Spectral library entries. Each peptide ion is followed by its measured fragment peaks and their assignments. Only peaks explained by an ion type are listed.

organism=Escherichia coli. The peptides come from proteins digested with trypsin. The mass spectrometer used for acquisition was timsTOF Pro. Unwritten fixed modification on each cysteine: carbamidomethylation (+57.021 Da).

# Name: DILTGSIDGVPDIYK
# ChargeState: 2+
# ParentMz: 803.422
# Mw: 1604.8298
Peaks
(342.199, 9) = b3
(443.252, 15) = b4
(500.275, 6) = b5
(569.293, 9) = b6-H2O
(587.303, 11) = b6
(624.321, 7) = y12-NH3++
(632.828, 13) = y12++
(635.338, 100) = y5
(682.374, 27) = b7-H2O
(700.385, 6) = b7
(791.431, 24) = y7
(797.398, 7) = b8-H2O
(815.413, 11) = b8
(854.427, 4) = b9-H2O
(872.438, 13) = b9
(906.457, 76) = y8
(953.497, 20) = b10-H2O
(971.498, 42) = b10
(1019.535, 47) = y9
(1106.567, 24) = y10
(1163.587, 72) = y11
(1165.584, 5) = b12-H2O
(1264.638, 71) = y12
(1359.732, 11) = y13-H2O
(1377.719, 55) = y13
Confidence in the match: 0.99